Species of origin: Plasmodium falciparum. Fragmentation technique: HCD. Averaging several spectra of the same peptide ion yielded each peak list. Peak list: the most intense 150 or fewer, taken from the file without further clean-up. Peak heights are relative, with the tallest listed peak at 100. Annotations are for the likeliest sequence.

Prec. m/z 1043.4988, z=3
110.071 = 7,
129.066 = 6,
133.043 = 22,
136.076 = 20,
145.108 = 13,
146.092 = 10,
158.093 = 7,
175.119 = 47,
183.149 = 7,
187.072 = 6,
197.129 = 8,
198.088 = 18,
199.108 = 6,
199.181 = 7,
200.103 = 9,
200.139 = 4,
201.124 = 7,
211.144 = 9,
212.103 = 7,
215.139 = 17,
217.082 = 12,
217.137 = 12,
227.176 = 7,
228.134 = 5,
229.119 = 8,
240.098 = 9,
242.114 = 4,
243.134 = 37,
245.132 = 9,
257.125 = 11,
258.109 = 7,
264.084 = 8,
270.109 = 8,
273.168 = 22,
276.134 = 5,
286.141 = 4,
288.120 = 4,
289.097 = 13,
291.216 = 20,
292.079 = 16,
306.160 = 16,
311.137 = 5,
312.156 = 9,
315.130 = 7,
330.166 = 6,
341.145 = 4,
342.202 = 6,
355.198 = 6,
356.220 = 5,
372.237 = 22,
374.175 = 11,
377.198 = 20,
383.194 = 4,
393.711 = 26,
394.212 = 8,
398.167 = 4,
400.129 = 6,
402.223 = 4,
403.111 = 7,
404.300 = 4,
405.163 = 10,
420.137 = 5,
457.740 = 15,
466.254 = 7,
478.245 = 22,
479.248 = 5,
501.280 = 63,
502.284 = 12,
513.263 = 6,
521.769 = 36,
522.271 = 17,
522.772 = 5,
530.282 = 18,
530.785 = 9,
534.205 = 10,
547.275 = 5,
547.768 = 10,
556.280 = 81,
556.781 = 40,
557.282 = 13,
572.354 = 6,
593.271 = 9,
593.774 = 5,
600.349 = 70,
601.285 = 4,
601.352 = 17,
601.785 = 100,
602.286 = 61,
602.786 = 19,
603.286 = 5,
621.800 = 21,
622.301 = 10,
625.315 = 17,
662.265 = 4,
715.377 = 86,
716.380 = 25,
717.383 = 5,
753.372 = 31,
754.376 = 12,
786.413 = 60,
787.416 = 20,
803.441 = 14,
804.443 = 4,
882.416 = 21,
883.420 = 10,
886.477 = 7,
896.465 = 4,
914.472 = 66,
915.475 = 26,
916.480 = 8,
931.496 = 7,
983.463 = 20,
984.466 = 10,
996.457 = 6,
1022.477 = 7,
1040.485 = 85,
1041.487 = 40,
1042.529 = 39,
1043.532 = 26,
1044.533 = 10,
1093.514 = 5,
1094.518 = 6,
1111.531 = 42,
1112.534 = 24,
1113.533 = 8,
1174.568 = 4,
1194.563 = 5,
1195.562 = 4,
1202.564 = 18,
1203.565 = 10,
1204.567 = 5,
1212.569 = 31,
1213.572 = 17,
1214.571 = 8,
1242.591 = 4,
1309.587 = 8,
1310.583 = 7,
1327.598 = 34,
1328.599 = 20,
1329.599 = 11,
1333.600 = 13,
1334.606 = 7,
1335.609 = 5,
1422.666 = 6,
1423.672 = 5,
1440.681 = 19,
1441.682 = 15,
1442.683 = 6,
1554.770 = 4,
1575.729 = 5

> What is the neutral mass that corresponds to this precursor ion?
The expression (m/z − 1.00728) × 3 evaluates to 3127.475 Da.

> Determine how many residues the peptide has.
Number of residues: 26.

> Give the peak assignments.
175.119 y1; 306.160 y2; 377.198 y3; 478.245 y4; 625.315 y5; 753.372 y6; 882.416 y7; 983.463 y8; 1040.485 y9; 1111.531 y10; 1212.569 y11; 1327.598 y12; 1440.681 y13; 273.168 b1; 372.237 b2; 501.280 b3; 600.349 b4; 715.377 b5; 786.413 b6; 914.472 b7; 1202.564 b9; 1333.600 b10; 1575.729 b12; 158.093 y1-17; 1022.477 y9-18; 1093.514 y10-18; 1194.563 y11-18; 1309.587 y12-18; 1422.666 y13-18; 896.465 b7-18; 572.354 a4; 886.477 a7; 1174.568 a9; 129.066 int(AG); 187.072 int(DA); 199.181 int(IL-28); 200.103 int(AQ); 201.124 int(VE-28); 215.139 int(LE-28); 217.082 int(DT); 217.137 int(ML-28); 227.176 int(IL); 229.119 int(VE); 240.098 int(EQ-18); 243.134 int(LE); 245.132 int(ML); 257.125 int(QQ); 258.109 int(EQ); 264.084 int(C(cam)M-28); 270.109 int(DTA-18); 276.134 int(QF); 286.141 int(VDA); 288.120 int(DTA); 289.097 int(QC(cam)); 292.079 int(C(cam)M); 312.156 int(LDT-18); 315.130 int(DAQ); 330.166 int(LDT); 342.202 int(ILD); 356.220 int(LEI); 374.175 int(MLE); 405.163 int(C(cam)ML); 420.137 int(QC(cam)M); 534.205 int(C(cam)MLE); 133.043 imm. C(cam); 145.108 cleaved tag; 479.248 y4 isotope; 502.284 b3 isotope; 601.352 b4 isotope; 716.380 b5 isotope; 717.383 b5 2nd isotope; 754.376 y6 isotope; 787.416 b6 isotope; 883.420 y7 isotope; 915.475 b7 isotope; 916.480 b7 2nd isotope; 984.466 y8 isotope; 1041.487 y9 isotope; 1094.518 y10-18 isotope; 1112.534 y10 isotope; 1113.533 y10 2nd isotope; 1195.562 y11-18 isotope; 1203.565 b9 isotope; 1204.567 b9 2nd isotope; 1213.572 y11 isotope; 1214.571 y11 2nd isotope; 1310.583 y12-18 isotope; 1328.599 y12 isotope; 1329.599 y12 2nd isotope; 1334.606 b10 isotope; 1335.609 b10 2nd isotope; 1423.672 y13-18 isotope; 1441.682 y13 isotope; 1442.683 y13 2nd isotope

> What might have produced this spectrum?
(itraq4)-QVEVDAQQC(cam)MLEILDTAGTEQFTAMR (firm)

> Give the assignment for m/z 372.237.
The signal at m/z 372.237 is annotated b2: the first 2 residues (QV), charge 1+.

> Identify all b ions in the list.
b1, b2, b3, b4, b5, b6, b7, b9, b10 and b12.

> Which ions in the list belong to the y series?
y1, y2, y3, y4, y5, y6, y7, y8, y9, y10, y11, y12 and y13.